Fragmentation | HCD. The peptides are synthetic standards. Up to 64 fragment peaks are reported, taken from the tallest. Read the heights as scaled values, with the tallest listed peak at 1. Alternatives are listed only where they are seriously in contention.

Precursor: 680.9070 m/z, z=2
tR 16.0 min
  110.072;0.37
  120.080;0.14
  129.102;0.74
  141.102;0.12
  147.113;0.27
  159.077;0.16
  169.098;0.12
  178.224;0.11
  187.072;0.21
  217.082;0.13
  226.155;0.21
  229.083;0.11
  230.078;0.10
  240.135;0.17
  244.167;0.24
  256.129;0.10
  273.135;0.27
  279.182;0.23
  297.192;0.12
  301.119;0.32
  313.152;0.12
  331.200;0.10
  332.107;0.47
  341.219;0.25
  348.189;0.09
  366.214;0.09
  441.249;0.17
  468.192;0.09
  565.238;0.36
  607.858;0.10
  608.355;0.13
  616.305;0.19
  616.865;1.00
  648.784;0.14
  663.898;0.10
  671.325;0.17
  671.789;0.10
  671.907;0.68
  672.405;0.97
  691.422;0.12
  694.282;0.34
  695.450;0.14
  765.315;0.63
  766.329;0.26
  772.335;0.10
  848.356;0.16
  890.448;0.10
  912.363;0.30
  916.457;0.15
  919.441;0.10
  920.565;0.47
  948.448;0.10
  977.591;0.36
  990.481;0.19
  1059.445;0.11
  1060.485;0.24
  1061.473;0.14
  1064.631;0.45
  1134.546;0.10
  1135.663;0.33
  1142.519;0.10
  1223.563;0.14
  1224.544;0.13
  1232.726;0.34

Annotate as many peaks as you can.
129.102 (y1-H2O); 141.102 (PA-CO internal); 147.113 (y1); 159.077 (AS internal); 169.098 (PA internal); 226.155 (b2); 244.167 (y2); 256.129 (PAS internal); 279.182 (b3-H2O); 297.192 (b3); 313.152 (PASG internal); 341.219 (y3); 366.214 (b4-H2O); 441.249 (b5); 607.858 (b13++); 608.355 (y13-NH3++); 616.865 (y13++); 671.907 (prec-H2O++); 672.405 (prec-NH3++); 695.450 (y6); 920.565 (y9); 977.591 (y10); 1064.631 (y11); 1135.663 (y12); 1232.726 (y13)

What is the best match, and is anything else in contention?
KPASGPGAVVRPPK
Probability: 99%

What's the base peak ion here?
The peak at m/z 616.865 is the ion y13++, which here means the last 13 residues (PASGPGAVVRPPK), charge 2+.